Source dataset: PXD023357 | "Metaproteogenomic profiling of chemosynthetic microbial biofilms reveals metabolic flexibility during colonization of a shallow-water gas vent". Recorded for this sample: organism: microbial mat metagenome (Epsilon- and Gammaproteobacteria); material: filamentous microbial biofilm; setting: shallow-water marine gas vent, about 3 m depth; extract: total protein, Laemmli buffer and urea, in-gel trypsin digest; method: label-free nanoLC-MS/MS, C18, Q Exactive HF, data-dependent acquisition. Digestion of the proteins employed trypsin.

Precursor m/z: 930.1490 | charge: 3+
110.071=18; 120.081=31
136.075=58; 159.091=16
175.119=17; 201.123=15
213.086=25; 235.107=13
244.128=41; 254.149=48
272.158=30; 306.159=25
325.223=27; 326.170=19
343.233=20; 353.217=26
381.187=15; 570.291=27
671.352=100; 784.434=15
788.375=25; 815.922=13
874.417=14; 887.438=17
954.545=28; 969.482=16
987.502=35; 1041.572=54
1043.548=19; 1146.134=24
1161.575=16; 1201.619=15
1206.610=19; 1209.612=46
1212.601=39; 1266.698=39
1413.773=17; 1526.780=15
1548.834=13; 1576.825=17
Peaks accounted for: 110.071 -> imm(H), 136.075 -> imm(Y), 244.128 -> y2, 254.149 -> b3-18, 272.158 -> b3, 326.170 -> int(PDI), 353.217 -> b4-18, 381.187 -> y3, 788.375 -> y6, 887.438 -> y7, 1201.619 -> b11, 1209.612 -> y20^2+, 1212.601 -> y10, 1413.773 -> b13, 1548.834 -> a14, 1576.825 -> b14
Best candidate: IGTVPIYDRGEVIYPDIVMIYHPQ (confidence 90%)
Mods: none; Elemental formula: C130H198N30O36S; Error: -1.9 ppm; Cleavages seen: 9 of 23; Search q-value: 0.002; Precursor neutral mass: 2787.425 Da; Specificity: one end was not made by the enzyme; Residues whose order the peaks leave open: I1-T3, P5-E11, V12-I13, P15-I17, M19-Y21, P23-Q24